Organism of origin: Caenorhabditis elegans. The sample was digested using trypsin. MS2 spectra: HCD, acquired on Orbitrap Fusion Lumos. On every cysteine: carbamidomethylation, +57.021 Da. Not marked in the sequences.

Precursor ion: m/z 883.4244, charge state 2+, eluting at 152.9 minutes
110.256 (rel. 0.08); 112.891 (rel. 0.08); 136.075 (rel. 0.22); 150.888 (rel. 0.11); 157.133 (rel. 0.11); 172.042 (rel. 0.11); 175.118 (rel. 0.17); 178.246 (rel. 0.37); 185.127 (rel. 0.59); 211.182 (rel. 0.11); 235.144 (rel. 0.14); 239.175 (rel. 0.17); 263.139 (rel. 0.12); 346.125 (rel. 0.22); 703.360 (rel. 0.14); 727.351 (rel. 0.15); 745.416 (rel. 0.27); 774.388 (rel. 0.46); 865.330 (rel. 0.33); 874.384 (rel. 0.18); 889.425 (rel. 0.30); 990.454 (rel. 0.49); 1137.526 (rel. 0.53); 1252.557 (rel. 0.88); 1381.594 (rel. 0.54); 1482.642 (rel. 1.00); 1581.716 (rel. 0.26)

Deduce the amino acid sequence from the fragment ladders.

Precursor (2+) at m/z 883.4244: neutral mass 1764.834 Da.

We read the y series from the C-terminus, starting from water plus a proton (19.018):
y1 175.118: +156.100 = R
y? 703.360: +528.242 = a stretch that the mass alone does not identify
y? 774.388: +71.028 = A
y? 889.425: +115.037 = D
y? 990.454: +101.029 = T
y? 1137.526: +147.072 = F
y? 1252.557: +115.031 = D
y? 1381.594: +129.037 = E
y? 1482.642: +101.048 = T
y? 1581.716: +99.074 = V
Whole peptide (MH+) minus the last y ion: 184.13 = a gap, perhaps A + L/I

These singly charged ions give only part of the sequence: <gap 184.13>VTEDFTDA<gap 528.242>R.

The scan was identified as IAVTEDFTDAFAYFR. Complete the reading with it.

IA accounts for the 184.13 gap (calc. 184.121).
FAYF accounts for the 528.242 gap (calc. 528.237).
Total: 1764.836 Da calculated, 1764.834 Da from the precursor.

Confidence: confident, 99%
Fragment annotation:
Imm-Y 136.08
a2 157.13
y1 175.12
b2 185.13
internal-TED 346.13
y5 703.36
y6 774.39
y7 889.43
y8 990.45
y9 1137.53
y10 1252.56
y11 1381.59
y12 1482.64
y13 1581.72